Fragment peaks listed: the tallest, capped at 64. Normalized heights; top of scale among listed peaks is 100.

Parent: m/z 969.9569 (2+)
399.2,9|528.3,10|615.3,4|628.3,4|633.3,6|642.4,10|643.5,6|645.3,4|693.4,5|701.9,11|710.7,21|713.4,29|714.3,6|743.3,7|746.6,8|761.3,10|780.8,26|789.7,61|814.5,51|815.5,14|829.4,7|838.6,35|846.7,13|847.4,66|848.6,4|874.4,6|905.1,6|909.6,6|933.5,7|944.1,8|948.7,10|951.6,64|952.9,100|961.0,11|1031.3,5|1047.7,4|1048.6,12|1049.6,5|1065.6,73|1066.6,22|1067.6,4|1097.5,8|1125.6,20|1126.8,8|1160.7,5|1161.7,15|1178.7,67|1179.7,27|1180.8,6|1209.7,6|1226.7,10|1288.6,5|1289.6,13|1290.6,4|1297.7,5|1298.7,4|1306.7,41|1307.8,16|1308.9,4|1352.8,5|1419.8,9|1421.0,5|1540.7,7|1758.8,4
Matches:
1. MDDSALQLNHTANEFAR(+6) (confident, 99%)
Formula: C74[13C]6H125N25O29S
Mass error: -0.2 ppm
Intensity explained: 74%
Taxon: Homo sapiens
Residues the ladder does not order: M1-D2, S4-A5, F15-A16
Marked peaks: y9 at 1065.6; y10 at 1178.7; y15²⁺ at 847.4; y8 at 951.6; y14²⁺ at 789.7; y7 at 814.5; y11 at 1306.7; y6 at 713.4; y10+i at 1179.7; y9+i at 1066.6; y12²⁺ at 710.7; b10 at 1125.6; y11+i at 1307.8; y10-NH3 at 1161.7; y7+i at 815.5; y11-NH3 at 1289.6; y9-NH3 at 1048.6; precursor-H2O²⁺ at 961.0; b11 at 1226.7; y5 at 642.4; y4 at 528.3; b7 at 761.3; y3 at 399.2; y12 at 1419.8; b10+i at 1126.8; a10 at 1097.5; b14 at 1540.7; b7-H2O at 743.3; y8-H2O at 933.5; b8 at 874.4; b11-NH3 at 1209.7; b6 at 633.3; y6+i at 714.3; y9-NH3+i at 1049.6; b12 at 1297.7; y12+i at 1421.0; y10-H2O at 1160.7; y9-H2O at 1047.7; b12+i at 1298.7; b6-H2O at 615.3; y11-NH3+i at 1290.6; b16 at 1758.8

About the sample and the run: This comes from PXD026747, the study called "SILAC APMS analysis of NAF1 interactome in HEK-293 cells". The sample was taken from Homo sapiens. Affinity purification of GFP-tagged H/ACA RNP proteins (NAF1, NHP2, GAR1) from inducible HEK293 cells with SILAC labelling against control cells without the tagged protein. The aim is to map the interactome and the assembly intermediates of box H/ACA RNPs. SILAC (light/medium/heavy) GFP-Trap IP, SDS-PAGE, ten gel slices, in-gel trypsin digestion, nanoLC on LTQ Orbitrap Elite, CID in ion trap. Conditions of this sample: strain: Flp-In T-REx 293; material: cells; time: 3 h induction. Protein cleavage by trypsin. The experiment used LTQ Orbitrap Elite as its mass spectrometer. The fragment scans are low resolution (about ±0.5 m/z).